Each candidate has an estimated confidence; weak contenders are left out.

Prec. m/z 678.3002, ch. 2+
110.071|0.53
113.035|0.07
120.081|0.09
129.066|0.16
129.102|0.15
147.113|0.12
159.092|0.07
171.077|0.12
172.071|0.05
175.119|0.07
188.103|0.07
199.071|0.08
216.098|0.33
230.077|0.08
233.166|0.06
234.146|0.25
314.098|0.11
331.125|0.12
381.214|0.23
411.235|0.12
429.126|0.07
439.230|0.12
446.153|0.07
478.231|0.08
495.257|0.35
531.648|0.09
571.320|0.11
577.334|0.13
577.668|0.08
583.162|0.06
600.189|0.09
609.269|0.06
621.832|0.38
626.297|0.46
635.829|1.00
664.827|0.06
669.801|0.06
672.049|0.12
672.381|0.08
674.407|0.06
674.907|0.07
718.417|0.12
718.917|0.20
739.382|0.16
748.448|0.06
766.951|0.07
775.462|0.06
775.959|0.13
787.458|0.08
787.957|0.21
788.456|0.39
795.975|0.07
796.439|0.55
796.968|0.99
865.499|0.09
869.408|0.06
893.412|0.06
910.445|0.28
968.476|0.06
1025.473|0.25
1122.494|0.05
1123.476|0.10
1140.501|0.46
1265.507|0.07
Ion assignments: 1140.501 [y(10)+], 626.297 [y(5)+], 495.257 [y(4)+], 216.098 [b(2)+], 910.445 [y(8)+], 234.146 [y(2)+], 1025.473 [y(9)+], 381.214 [y(3)+], 739.382 [y(6)+], 129.102 [y(1)-H2O+], 331.125 [b(3)+], 147.113 [y(1)+], 314.098 [b(3)-NH3+], 1123.476 [y(10)-NH3+], 600.189 [b(6)-NH3+], 120.081 [Imm-F], 478.231 [y(4)-NH3+], 199.071 [b(2)-NH3+], 429.126 [b(4)-NH3+], 188.103 [a(2)+], 446.153 [b(4)+], 893.412 [y(8)-NH3+], 609.269 [y(5)-NH3+], 1122.494 [y(10)-H2O+]
Putative peptide: TNDDNGLMNFSK, probability 99%
Mods: none
Molecular formula: C55H86N16O22S
Precursor mass error: +2.6 ppm
Bonds covered: 9 of 11
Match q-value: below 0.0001
Protein match: Cytochrome-c peroxidase (Amuc_1091, B2UR32)
Position in protein: 368-379
Organism: Akkermansia muciniphila
Observed mass: 1354.586 Da

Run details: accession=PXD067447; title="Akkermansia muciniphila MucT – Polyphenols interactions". The sample was sourced from Akkermansia muciniphila ATCC BAA-835. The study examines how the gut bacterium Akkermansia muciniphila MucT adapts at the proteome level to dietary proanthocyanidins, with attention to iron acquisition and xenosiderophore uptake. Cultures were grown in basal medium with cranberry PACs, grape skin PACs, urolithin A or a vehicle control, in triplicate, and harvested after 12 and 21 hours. Experimental condition: strain: MucT (ATCC BAA-835); material: cells; medium: basal medium; treatment: vehicle control; time: 12 h. Digestion was done with trypsin. Instrument: Orbitrap Exploris 480; fragmentation: HCD.